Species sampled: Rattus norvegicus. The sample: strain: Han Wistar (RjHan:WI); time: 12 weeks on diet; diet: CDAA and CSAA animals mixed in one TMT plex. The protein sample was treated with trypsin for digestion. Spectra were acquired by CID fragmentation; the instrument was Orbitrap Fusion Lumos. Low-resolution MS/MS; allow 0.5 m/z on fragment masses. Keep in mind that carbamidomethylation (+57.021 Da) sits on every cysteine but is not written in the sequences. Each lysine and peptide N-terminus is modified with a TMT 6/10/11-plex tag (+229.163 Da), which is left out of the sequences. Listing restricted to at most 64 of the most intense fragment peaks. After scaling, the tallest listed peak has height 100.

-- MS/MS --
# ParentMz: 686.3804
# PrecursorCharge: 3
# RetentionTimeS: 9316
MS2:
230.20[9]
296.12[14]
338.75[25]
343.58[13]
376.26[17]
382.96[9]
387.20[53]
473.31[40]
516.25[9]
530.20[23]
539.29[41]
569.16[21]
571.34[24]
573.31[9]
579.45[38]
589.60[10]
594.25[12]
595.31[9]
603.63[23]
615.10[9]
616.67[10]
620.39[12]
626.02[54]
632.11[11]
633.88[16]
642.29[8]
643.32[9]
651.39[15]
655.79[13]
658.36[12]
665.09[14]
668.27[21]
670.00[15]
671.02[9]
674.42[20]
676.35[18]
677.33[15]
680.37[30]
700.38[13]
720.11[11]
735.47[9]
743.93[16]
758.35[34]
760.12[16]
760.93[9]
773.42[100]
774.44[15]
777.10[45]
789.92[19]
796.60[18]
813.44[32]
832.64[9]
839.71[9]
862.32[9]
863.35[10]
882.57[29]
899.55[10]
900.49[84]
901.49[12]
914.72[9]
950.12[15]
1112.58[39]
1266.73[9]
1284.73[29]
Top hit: LLDELSPDTAPHKY [99%]
PTMs: only the fixed ones | Calculated mass: 2056.1247 Da | Explained intensity: 53% | Bond coverage: 9 of 13 | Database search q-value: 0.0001 | Stretches of unproven order: L1-D3, P7-D8, T9-A10
Fragment assignments: y3^2+ (338.75), y6^2+ (473.31), y2 (539.29), b3 (571.34), y8^2+ (579.45), b13^3+ (626.02), b10-H2O^2+ (633.88), b10^2+ (643.32), y3-H2O (658.36), y3 (676.35), precursor-H2O^3+ (680.37), b4 (700.38), y11^2+ (743.93), b12^2+ (760.12), y4 (773.42), y4 iso1 (774.44), b5 (813.44), b6-H2O (882.57), b6 (900.49), b6 iso1 (901.49), b8 (1112.58), b10 (1284.73)